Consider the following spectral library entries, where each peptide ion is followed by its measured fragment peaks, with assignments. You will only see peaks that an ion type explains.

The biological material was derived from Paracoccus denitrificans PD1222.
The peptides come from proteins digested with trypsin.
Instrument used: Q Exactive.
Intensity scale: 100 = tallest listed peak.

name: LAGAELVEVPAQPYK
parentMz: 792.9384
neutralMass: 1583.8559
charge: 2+
129.07[14] "int AG" / 147.11[16] "y1" / 157.13[15] "a2" / 185.13[21] "b2" /
201.09[13] "int AE" / 242.15[58] "b3" / 258.11[11] "int GAE" / 285.19[21] "a4" /
297.16[29] "int PAQ" / 313.19[39] "b4" / 329.15[19] "int AGAE" / 371.19[19] "int GAEL" /
397.21[15] "int EVPA" / 407.23[77] "y3" / 424.22[11] "b5-H2O" / 442.23[33] "b5" /
527.32[12] "a6" / 555.31[16] "b6" / 703.38[100] "y6" / 802.45[30] "y7" /
931.49[55] "y8" / 1030.56[55] "y9" / 1143.64[25] "y10" / 1272.69[13] "y11"
$$$$
Certainty: 99%

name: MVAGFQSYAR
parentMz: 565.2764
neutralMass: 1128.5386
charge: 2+
84.05[6] "Imm-Q-NH3" / 101.07[7] "Imm-Q" / 104.05[29] "Imm-M" / 120.08[13] "Imm-F" /
136.08[7] "Imm-Y" / 143.12[3] "int VA-CO" / 171.11[3] "int VA" / 175.12[12] "y1" /
203.12[100] "a2" / 231.12[31] "b2" / 276.13[5] "int FQ" / 302.15[4] "b3" /
409.22[3] "y3" / 496.25[13] "y4" / 624.31[11] "y5" / 771.38[6] "y6" /
828.40[24] "y7" / 899.44[64] "y8" / 998.51[7] "y9"
$$$$
Certainty: 99%

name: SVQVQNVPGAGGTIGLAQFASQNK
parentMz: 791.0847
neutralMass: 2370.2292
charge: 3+
187.11[25] "b2" / 226.12[18] "int PGA" / 228.13[32] "int VQ" / 243.11[16] "int QN" /
261.16[32] "y2" / 315.17[76] "b3" / 342.18[25] "int VQN" / 389.22[12] "y3" /
414.24[26] "b4" / 476.25[63] "y4" / 547.28[37] "y5" / 639.31[13] "b6-NH3" /
656.34[19] "b6" / 694.35[57] "y6" / 737.40[20] "b7-H2O" / 738.38[27] "b7-NH3" /
755.41[66] "b7" / 799.92[16] "y17-H2O 2+" / 805.39[20] "y7-NH3" / 808.92[47] "y17 2+" /
822.41[34] "y7" / 893.45[63] "y8" / 1006.53[15] "y9" / 1063.55[100] "y10" /
1176.63[11] "y11" / 1177.63[15] "y11 isotope" / 1616.84[13] "y17"
$$$$
Certainty: 99%